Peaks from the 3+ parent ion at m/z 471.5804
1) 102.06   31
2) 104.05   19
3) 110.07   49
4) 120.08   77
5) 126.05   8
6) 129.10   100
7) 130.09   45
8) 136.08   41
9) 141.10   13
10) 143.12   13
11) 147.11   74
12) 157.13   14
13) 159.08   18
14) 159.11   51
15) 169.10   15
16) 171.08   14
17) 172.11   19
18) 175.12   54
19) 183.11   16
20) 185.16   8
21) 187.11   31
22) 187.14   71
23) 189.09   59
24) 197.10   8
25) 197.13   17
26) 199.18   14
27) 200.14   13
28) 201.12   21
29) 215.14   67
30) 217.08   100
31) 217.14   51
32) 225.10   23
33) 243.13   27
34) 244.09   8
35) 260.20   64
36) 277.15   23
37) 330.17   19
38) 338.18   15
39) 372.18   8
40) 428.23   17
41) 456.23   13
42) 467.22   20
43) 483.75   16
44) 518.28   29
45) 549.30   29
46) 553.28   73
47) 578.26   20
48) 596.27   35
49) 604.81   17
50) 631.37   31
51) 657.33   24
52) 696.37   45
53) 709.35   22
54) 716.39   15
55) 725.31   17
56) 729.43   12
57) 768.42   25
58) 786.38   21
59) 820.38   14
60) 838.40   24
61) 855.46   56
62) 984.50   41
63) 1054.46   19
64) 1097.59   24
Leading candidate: VSELESHIEELK
Confidence: 0.99
Mods: none; Theoretical neutral mass: 1411.7195 Da; Error: -0.1 ppm; Bonds covered: 10 of 11; Source protein: Uncharacterized protein (DPMN_088340, A0A9D4QX75); Species: Dreissena polymorpha; Precursor neutral mass: 1411.719 Da; Order taken from the database: none
Ions assigned: y1 +K = 147.11 | y2 +L = 260.20 | y4 +EE = 518.28 | y5 +I = 631.37 | y6 +H = 768.42 | y7 +S = 855.46 | y7²⁺ = 428.23 | y8 +E = 984.50 | y9 +L = 1097.59 | y9²⁺ = 549.30 | y11²⁺ +SE = 657.33 | b2 +VS = 187.11 | y1-H2O = 129.10 | y1-NH3 = 130.09 | y8-H2O²⁺ = 483.75 | y10-H2O²⁺ = 604.81 | b2-H2O = 169.10 | a2 = 159.11 | int. SEL = 330.17 | int. SHI = 338.18 | int. ELE = 372.18 | int. LESH = 467.22 | immonium E = 102.06 | immonium H = 110.07

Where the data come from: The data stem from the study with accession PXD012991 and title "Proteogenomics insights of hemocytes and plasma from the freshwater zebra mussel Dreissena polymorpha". The sample comes from Dreissena polymorpha. Protein cleavage by trypsin. The experiment used Q Exactive as its mass spectrometer.